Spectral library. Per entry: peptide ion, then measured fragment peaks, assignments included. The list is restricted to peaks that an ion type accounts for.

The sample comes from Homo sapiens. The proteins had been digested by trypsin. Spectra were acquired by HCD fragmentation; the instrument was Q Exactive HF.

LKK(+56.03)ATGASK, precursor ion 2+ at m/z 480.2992
{84.082, 22} <imm(K-NH3)>
{86.097, 15} <imm(L/I)>
{129.103, 100} <y_1-H2O>
{130.087, 5} <y_1-NH3>
{147.114, 8} <y_1>
{216.135, 6} <y_2-H2O>
{234.145, 11} <y_2>
{242.187, 10} <b_2>
{362.202, 5} <y_4>
{415.249, 6} <y_8-NH3^2>
{423.756, 28} <y_8^2>
{426.307, 7} <b_3>
{463.247, 13} <y_5>
{534.291, 18} <y_6>
{718.409, 46} <y_7>
{726.459, 4} <b_7>
{846.488, 4} <y_8>
Posterior probability: 90%

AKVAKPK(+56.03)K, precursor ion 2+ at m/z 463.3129
{70.066, 2} <imm(P)>
{72.082, 3} <imm(V)>
{84.082, 16} <imm(K-NH3)>
{129.103, 100} <y_1-H2O>
{130.088, 3} <y_1-NH3>
{147.113, 6} <y_1>
{183.113, 4} <b_2-NH3>
{200.140, 31} <b_2>
{271.213, 2} <a_3>
{281.197, 5} <b_3-H2O>
{282.181, 8} <b_3-NH3>
{299.208, 13} <b_3>
{331.234, 3} <y_2>
{363.748, 5} <y_6^2>
{370.246, 2} <b_4>
{410.275, 5} <y_3-H2O>
{419.284, 2} <y_7-NH3^2>
{427.795, 10} <y_7^2>
{428.288, 54} <y_3>
{498.340, 2} <b_5>
{538.374, 2} <y_4-H2O>
{556.383, 10} <y_4>
{627.420, 24} <y_5>
{726.488, 39} <y_6>
{779.521, 1} <b_7>
Posterior probability: 90%

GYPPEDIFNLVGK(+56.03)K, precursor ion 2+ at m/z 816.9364
{120.081, 12} <imm(F)>
{129.103, 20} <y_1-H2O>
{130.087, 6} <y_1-NH3>
{136.076, 14} <imm(Y)>
{147.114, 9} <y_1>
{193.097, 10} <a_2>
{221.093, 4} <b_2>
{227.103, 4} <int(PE)>
{228.134, 7} <int(NL)>
{233.129, 6} <int(YP-CO)>
{242.150, 7} <int(GK(+56.03))>
{261.124, 15} <int(YP)>
{324.156, 3} <int(PPE)>
{327.203, 5} <int(NLV)>
{331.235, 5} <y_2>
{342.130, 4} <int(PED)>
{388.256, 15} <y_3>
{439.182, 9} <int(PPED)>
{487.324, 6} <y_4>
{552.270, 4} <int(PPEDI)>
{658.369, 15} <y_11^2>
{706.894, 100} <y_12^2>
{714.460, 4} <y_6>
{861.518, 11} <y_7>
{974.597, 5} <y_8>
{1089.629, 7} <y_9>
{1218.672, 6} <y_10>
{1315.729, 17} <y_11>
{1412.784, 5} <y_12>
Posterior probability: 90%

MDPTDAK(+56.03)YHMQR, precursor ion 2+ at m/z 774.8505
{110.072, 14} <imm(H)>
{136.075, 4} <imm(Y)>
{171.113, 10} <int(PT-CO)>
{175.119, 30} <y_1>
{199.108, 9} <int(PT)>
{219.081, 6} <a_2>
{247.076, 9} <b_2>
{296.124, 7} <int(DPT-H2O)>
{303.177, 12} <y_2>
{314.135, 21} <int(DPT)>
{385.171, 7} <int(PTDA)>
{434.218, 19} <y_3>
{495.252, 9} <y_7^2>
{552.766, 10} <y_8^2>
{569.295, 8} <int(PTDAK(+56.03))>
{571.278, 35} <y_4>
{603.291, 11} <y_9^2>
{642.812, 10} <y_10-H2O^2>
{643.308, 14} <y_10-NH3^2>
{651.818, 100} <y_10^2>
{732.358, 4} <int(PTDAK(+56.03)Y)>
{734.340, 40} <y_5>
{815.359, 4} <b_7>
{918.461, 21} <y_6>
{989.499, 25} <y_7>
{1104.526, 31} <y_8>
{1205.576, 17} <y_9>
{1302.631, 20} <y_10>
Posterior probability: 90%